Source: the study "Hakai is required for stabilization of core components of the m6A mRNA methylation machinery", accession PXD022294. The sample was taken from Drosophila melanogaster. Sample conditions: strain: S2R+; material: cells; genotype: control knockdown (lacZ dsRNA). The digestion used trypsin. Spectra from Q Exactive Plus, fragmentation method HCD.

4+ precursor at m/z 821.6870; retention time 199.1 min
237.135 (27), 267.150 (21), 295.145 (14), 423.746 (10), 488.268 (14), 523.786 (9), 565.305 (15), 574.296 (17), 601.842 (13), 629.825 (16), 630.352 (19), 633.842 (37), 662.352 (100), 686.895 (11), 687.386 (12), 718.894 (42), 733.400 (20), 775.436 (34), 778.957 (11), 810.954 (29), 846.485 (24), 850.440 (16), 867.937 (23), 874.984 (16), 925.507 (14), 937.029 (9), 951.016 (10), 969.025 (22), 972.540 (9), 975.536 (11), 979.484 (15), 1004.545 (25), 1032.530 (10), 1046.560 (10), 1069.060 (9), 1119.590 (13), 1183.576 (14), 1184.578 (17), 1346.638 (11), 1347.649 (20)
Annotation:
633.842	y11^2
718.894	y13^2
775.436	y14^2
810.954	y15^2
874.984	y16^2
925.507	y17^2
969.025	y18^2
1004.545	y19^2
1069.060	y20^2
1119.590	y21^2
237.135	b2
733.400	b7
846.485	b8
423.746	b8^2
975.536	b9
488.268	b9^2
1046.560	b10
523.786	b10^2
867.937	b17^2
601.842	y11-CH4SO^2
686.895	y13-CH4SO^2
778.957	y15-CH4SO^2
937.029	y18-CH4SO^2
972.540	y19-CH4SO^2
565.305	b11-H2O^2
629.825	b12-H2O^2
Likeliest peptide: HVPVQTAIEATEASTQALLGPVVPM[Oxidation]QRPGNR, 0.98
Mods: oxidation on M25
Error: +1.4 ppm
Cleavages seen: 14 of 30
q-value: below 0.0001